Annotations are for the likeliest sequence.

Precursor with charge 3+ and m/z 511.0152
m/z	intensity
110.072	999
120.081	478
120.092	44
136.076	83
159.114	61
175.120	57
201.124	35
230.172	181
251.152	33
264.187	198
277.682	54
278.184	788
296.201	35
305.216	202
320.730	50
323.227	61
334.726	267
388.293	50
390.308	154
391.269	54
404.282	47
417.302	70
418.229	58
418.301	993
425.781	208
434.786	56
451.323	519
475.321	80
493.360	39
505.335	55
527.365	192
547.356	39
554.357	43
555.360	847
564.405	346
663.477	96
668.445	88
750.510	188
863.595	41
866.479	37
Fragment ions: y1 +K[+304.2071] 451.32, y2 +L 564.41, y3 +V 663.48, y4 +S 750.51, y5 +L 863.60, b1 +[+304.2071]-L 418.30, b2 +H 555.36, b2(2+) 278.18, b3 +L 668.45, b3(2+) 334.73, b4(2+) +L 391.27, b5(2+) +S 434.79, b5-H2O(2+) 425.78, a1 390.31, a2 527.37, precursor-NH3(3+) 505.34, internal-LS 201.12, internal-HL 251.15, H immonium 110.07, cleaved tag 305.22
ID: [+304.2071]-LHLLSVLK[+304.2071] (confidence 0.99)
Modifications: a TMTpro tag on the N-terminus and a TMTpro tag on K8; Elemental formula: C60[13C]14H129N13[15N]4O16; Calculated monoisotopic mass: 1530.0154 Da; Cleavages seen: 7 of 7; From protein: Symplekin (Sympk, Q80X82); Protein positions: 303-310; Organism: Mus musculus

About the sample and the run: Sample source (organism): Mus musculus. Enzyme used for proteolysis: trypsin. Spectra from Orbitrap Fusion Lumos.